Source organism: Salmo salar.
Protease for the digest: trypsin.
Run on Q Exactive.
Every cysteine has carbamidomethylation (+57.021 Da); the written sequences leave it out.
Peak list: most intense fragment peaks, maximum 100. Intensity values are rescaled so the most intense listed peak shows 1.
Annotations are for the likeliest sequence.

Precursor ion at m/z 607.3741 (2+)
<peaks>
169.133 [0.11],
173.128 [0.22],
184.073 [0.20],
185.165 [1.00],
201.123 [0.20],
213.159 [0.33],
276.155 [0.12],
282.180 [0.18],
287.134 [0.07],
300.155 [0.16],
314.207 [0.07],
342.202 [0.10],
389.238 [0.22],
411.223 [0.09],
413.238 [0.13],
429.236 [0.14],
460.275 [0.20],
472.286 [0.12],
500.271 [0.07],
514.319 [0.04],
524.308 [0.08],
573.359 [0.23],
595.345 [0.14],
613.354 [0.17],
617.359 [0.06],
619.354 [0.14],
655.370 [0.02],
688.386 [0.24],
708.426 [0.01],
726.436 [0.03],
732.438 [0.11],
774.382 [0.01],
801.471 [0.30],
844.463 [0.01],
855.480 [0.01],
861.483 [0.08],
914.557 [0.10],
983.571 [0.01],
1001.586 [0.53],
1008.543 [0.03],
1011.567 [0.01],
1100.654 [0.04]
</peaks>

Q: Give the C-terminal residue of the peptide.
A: K (lysine).

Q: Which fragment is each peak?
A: 276.155 is y2 +EK, 389.238 is y3 +L, 460.275 is y4 +A, 573.359 is y5 +L, 688.386 is y6 +D, 801.471 is y7 +L, 914.557 is y8 +L, 1001.586 is y9 +S, 1100.654 is y10 +V, 213.159 is b2 +LV, 983.571 is y9-H2O, 282.180 is b3-H2O, 185.165 is a2, 173.128 is int. SL-CO, 201.123 is int. SL, 300.155 is int. DLA, 314.207 is int. SLL, 342.202 is int. LLD, 413.238 is int. LDLA, 429.236 is int. SLLD

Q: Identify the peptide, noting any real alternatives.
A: LVSLLDLALEK
Estimated confidence: 99%

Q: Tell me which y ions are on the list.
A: y2, y3, y4, y5, y6, y7, y8, y9 and y10.